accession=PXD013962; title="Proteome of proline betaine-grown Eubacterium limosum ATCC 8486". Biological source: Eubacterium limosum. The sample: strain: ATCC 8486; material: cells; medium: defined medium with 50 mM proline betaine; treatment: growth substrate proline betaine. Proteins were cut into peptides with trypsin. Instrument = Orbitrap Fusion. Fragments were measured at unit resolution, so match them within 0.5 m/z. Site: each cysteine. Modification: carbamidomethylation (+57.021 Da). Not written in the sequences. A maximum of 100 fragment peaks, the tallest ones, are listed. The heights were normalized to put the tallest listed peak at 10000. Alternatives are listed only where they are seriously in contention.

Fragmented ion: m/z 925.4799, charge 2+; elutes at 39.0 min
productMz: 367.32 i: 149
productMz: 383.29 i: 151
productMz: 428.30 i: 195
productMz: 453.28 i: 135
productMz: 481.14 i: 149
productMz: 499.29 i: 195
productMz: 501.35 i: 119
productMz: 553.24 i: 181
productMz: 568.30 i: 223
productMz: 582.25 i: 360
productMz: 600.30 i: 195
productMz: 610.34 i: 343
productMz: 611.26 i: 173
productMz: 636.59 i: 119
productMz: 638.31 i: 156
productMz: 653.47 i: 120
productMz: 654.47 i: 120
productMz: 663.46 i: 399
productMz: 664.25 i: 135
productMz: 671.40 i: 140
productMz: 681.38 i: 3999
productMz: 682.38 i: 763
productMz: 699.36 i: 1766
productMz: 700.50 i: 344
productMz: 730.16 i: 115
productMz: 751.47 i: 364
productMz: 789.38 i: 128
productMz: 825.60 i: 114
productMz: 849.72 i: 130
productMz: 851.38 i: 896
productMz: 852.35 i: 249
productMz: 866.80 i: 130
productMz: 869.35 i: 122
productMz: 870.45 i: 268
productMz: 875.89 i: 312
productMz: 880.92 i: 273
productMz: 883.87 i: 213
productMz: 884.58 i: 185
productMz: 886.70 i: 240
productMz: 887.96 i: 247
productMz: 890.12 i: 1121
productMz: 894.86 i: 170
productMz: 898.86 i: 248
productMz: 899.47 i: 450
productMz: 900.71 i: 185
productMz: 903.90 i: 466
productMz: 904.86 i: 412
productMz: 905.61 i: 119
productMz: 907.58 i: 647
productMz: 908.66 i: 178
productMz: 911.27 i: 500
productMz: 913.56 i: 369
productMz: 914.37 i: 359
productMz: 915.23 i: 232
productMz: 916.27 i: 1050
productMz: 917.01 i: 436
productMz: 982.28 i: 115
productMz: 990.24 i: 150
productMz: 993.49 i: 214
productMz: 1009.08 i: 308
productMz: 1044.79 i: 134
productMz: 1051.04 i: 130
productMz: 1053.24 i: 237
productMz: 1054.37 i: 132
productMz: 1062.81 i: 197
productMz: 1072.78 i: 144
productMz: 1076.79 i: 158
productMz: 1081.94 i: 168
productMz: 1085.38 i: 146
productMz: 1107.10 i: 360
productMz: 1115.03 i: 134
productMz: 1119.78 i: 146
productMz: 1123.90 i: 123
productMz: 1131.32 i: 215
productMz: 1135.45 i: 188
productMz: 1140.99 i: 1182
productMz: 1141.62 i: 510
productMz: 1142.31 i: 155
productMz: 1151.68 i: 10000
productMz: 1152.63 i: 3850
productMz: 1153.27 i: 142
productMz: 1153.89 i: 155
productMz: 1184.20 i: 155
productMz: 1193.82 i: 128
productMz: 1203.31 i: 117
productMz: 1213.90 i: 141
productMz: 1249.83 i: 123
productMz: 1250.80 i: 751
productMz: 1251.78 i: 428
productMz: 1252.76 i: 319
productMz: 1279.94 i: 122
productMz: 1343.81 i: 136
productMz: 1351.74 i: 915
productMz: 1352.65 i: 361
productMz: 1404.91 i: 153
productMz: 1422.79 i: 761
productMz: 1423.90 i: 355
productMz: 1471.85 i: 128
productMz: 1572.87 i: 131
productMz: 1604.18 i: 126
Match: AGADIATVPFGVIMQMTK (firm, 99%)
Molecular formula: C82H136N20O24S2
Precursor mass error: -1.4 ppm
Share of listed intensity explained: 59%
Backbone bonds with an ion: 7 of 17
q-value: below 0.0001
Protein match: Probable transaldolase (tal, A0A6N3B3T4)
Residues: 179-196
Protein's organism: Eubacterium limosum
Precursor neutral mass: 1848.945 Da
Peak labels: y6 (751.47), y8 +GV (907.58), y10 +PF (1151.68), y11 +V (1250.80), y12 +T (1351.74), y13 +A (1422.79), y17^2 (890.12), b8 (699.36), b7-18 (582.25), b8-18 (681.38), prec-18^2 (916.27), b8 13C (700.50), y8 13C (908.66), y10 13C (1152.63), y11 13C (1251.78), y12 13C (1352.65), y13 13C (1423.90)